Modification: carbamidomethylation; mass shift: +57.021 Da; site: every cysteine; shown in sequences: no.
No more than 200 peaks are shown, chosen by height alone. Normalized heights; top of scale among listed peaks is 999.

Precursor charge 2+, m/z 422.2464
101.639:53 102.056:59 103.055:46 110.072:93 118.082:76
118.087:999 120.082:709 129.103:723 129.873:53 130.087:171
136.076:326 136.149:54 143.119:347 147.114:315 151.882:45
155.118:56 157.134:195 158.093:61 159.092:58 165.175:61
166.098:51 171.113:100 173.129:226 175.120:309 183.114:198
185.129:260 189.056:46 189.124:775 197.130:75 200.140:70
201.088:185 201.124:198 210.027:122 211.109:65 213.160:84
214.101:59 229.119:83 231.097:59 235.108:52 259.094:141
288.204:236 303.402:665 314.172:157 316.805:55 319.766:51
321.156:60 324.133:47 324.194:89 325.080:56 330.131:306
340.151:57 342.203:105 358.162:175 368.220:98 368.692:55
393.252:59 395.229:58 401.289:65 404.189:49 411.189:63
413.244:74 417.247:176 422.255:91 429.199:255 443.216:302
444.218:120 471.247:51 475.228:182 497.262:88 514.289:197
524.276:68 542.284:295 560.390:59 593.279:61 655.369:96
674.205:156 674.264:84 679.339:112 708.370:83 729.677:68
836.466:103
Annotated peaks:
y1	118.087
y2	189.124
b2	185.129
b3	314.172
b4	443.216
b5	542.284
b6	655.369
y2-H2O	171.113
b5-H2O	524.276
a2	157.134
a5	514.289
p-H2O++	413.244
int. EVI-H2O	324.194
int. AEE	330.131
int. EEV-H2O	340.151
int. EVI	342.203
int. EEV	358.162
int. AEEV	429.199
int. EEVI	471.247
Imm-E	102.056
b4 isotope	444.218
Peptide call: LAEEVIAV, probability 99%
Mods: none
Molecular formula: C38H66N8O13
Monoisotopic mass: 842.4749 Da
Precursor mass error: +3.9 ppm
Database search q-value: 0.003
Taxon: Drosophila melanogaster
Order not shown by the fragments: L1-A2

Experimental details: Sample from Drosophila melanogaster. The protein sample was treated with trypsin for digestion. Fragmentation type: HCD.